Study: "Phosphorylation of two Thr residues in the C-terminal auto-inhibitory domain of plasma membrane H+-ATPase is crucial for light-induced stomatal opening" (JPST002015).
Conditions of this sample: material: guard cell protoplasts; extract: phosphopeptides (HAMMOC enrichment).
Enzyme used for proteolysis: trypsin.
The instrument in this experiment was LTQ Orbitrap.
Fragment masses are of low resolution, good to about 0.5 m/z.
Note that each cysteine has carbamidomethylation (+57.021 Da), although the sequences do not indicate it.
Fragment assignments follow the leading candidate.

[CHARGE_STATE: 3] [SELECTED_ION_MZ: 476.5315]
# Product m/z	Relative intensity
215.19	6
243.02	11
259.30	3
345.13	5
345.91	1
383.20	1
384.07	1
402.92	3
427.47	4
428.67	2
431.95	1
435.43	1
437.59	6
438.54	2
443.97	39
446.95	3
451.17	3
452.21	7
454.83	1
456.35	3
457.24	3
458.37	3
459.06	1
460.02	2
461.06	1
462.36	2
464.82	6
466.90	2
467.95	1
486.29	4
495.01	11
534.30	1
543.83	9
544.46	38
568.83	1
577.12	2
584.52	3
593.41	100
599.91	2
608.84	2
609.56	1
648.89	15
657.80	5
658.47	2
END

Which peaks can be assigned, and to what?
y6²⁺ 345.13
y7²⁺ 402.92
y8²⁺ 486.29
y9²⁺ 543.83
y10²⁺ 593.41
y11²⁺ 657.80
b2 243.02
b8²⁺ 456.35
y9-H3PO4²⁺ 495.01
y11-H3PO4²⁺ 608.84
y11-H2O²⁺ 648.89
a2 215.19
precursor-H3PO4³⁺ 443.97

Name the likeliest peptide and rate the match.
IEVDS[Phospho]DGDGERR, probability 99%

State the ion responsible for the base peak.
m/z 593.41, ion y10²⁺, the last 10 residues (VDSDGDGERR), charge 2+.

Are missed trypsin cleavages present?
The missed-cleavage count is 1, with no cut after R11.

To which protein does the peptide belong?
At1g80930/F23A5_23 (At1g80930, Q9SAG7), residues 108 to 119 (shared; other genes: 2).

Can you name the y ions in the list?
y6, y7, y8, y9, y10 and y11.